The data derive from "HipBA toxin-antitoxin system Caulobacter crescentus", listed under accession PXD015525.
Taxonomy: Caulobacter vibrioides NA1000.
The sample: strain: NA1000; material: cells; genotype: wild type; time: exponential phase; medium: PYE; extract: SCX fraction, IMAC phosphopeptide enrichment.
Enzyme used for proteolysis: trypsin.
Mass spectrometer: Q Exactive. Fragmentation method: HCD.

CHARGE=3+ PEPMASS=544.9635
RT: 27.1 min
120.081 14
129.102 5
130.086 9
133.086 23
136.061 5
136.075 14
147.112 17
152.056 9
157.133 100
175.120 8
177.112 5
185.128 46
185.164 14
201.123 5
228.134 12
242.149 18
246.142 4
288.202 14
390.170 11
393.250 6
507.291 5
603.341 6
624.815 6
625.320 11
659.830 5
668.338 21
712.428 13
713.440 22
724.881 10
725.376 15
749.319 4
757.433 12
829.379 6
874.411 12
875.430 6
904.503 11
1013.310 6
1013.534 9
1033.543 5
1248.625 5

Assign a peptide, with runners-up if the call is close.
AILSTNEFHLNFVK
How sure: very strong
Other possibilities: n/a

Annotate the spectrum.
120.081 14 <imm. F>
129.102 5 <y(1)-H2O>
130.086 9 <y(1)-NH3>
133.086 23 <?>
136.061 5 <?>
136.075 14 <?>
147.112 17 <y(1)>
152.056 9 <?>
157.133 100 <a(2)>
175.120 8 <?>
177.112 5 <?>
185.128 46 <b(2)>
185.164 14 <?>
201.123 5 <int. LS>
228.134 12 <int. LN>
242.149 18 <?>
246.142 4 <?>
288.202 14 <?>
390.170 11 <?>
393.250 6 <y(3)>
507.291 5 <y(4)>
603.341 6 <y(5)-NH3>
624.815 6 <y(10)(2+)>
625.320 11 <?>
659.830 5 <y(11)-NH3(2+)>
668.338 21 <y(11)(2+)>
712.428 13 <?>
713.440 22 <?>
724.881 10 <y(12)(2+)>
725.376 15 <y(12)(2+)+i>
749.319 4 <?>
757.433 12 <y(6)>
829.379 6 <?>
874.411 12 <?>
875.430 6 <?>
904.503 11 <y(7)>
1013.310 6 <?>
1013.534 9 <?>
1033.543 5 <y(8)>
1248.625 5 <y(10)>

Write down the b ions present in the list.
b2.

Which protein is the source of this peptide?
Glycosyltransferase (CCNA_00466, A0A0H3C5G9), residues 171 to 184.

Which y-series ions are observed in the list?
y1, y3, y4, y6, y7, y8, y10, y11 and y12.

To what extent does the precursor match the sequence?
A theoretical m/z of 544.9630 puts the error at +0.9 ppm.